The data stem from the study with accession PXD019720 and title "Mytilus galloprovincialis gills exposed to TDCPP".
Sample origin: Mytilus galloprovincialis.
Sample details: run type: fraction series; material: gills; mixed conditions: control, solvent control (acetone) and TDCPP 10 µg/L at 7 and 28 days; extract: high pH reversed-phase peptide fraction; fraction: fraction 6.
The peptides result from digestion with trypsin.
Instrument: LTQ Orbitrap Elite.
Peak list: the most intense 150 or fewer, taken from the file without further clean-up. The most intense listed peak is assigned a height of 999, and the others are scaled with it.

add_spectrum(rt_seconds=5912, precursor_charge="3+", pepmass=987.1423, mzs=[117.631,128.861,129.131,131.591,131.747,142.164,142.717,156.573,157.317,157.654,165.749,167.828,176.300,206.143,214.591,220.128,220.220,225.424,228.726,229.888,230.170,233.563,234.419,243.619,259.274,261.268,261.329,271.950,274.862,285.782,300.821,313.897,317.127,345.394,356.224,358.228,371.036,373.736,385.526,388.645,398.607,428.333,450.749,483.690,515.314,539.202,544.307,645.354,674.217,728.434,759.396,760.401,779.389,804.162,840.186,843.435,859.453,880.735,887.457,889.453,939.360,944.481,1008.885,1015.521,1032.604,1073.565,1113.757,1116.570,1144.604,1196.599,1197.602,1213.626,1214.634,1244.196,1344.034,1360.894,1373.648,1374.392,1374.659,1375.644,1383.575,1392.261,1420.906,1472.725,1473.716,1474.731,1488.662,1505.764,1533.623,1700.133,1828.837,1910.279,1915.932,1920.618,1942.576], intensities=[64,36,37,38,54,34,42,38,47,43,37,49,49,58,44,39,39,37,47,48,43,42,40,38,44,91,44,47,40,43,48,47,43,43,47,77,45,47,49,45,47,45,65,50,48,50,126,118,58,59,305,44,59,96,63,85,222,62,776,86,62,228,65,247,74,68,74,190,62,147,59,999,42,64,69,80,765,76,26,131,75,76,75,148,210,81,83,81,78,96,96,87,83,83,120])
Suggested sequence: [TMT6plex]-QWTNQPSC[Carbamidomethyl]QGAVC[Carbamidomethyl]PTATQVQNAQR
Match confidence: high, 99%
Mods: a TMT 6/10/11-plex tag on the N-terminus, carbamidomethylation on C8 and carbamidomethylation on C13 | Theoretical neutral mass: 2958.4028 Da | Precursor mass error: +0.8 ppm | Bonds covered: 12 of 23 | Protein: Uncharacterized protein (MGAL_10B087800, A0A8B6HRU8) | Protein positions: 681-704 | Protein's organism: Mytilus galloprovincialis | Neutral mass: 2958.405 Da | Residues whose order the peaks leave open: P6-A11, Q18-R24
Fragment ions:
* 129.131 = tag reporter
* 230.170 = cleaved tag
* 358.228 = b1
* 544.307 = b2
* 645.354 = b3
* 759.396 = b4
* 760.401 = b4+i
* 843.435 = y7
* 887.457 = b5
* 944.481 = y8
* 1015.521 = y9
* 1116.570 = y10
* 1196.599 = y11-NH3
* 1197.602 = y11-NH3+i
* 1213.626 = y11
* 1214.634 = y11+i
* 1373.648 = y12
* 1374.659 = y12+i
* 1472.725 = y13
* 1473.716 = y13+i
* 1474.731 = y13+2i